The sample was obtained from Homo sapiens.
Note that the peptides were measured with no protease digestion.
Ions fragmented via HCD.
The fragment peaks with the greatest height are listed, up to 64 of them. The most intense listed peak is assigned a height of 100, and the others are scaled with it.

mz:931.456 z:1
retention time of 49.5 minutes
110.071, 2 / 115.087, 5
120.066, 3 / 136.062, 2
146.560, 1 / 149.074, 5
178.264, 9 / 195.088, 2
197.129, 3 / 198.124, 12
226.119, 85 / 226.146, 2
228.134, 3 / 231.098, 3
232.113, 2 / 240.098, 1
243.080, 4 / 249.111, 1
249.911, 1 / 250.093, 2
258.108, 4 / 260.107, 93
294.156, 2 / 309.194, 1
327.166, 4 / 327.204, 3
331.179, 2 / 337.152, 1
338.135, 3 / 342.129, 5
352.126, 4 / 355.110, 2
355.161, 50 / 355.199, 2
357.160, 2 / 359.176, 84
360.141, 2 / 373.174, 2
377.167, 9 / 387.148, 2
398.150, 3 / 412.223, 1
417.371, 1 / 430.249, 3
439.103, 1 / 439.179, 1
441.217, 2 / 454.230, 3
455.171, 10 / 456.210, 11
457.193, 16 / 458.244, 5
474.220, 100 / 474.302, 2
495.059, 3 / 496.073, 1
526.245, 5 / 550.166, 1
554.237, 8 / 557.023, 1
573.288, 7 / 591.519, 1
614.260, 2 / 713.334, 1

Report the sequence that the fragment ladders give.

The precursor's neutral mass is 930.449 Da, given m/z 931.456 and charge 1+.

y series, reading in from the C-terminus, initial value water plus a proton (19.018):
y1 120.066: +101.048 = T
y2 249.111: +129.045 = E
y3 377.167: +128.056 = Q
y4 474.220: +97.053 = P
y5 573.288: +99.068 = V
Interval from the last y ion to the full peptide (MH+): 358.17 = unidentified residues

For the b series, read from the N-terminus and start from a proton (1.007):
b2 260.107: +259.100 = a gap that fits C + R, or M + Q (order open)
b3 359.176: +99.069 = V
b4 458.244: +99.068 = V

That gives <259.100>VVPQET; these steps do not settle the rest.

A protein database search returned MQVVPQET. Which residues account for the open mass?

MQ accounts for the 259.100 gap (calc. 259.099).
Its calculated mass is 930.448 Da, and the precursor gives 930.449.

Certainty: firm, 99%
Ions assigned:
474.220	y4
260.107	b2
226.119	int PQ
359.176	b3
355.161	int PQE
457.193	y4-17
198.124	int PQ-28
456.210	y4-18
377.167	y3
573.288	y5
458.244	b4
258.108	int QE
430.249	a4
228.134	int QV
197.129	int VP
327.204	int QVV
120.066	y1
231.098	y2-18
454.230	int VPQE
232.113	a2
331.179	a3
441.217	b4-17
240.098	int QE-18
249.111	y2
337.152	int PQE-18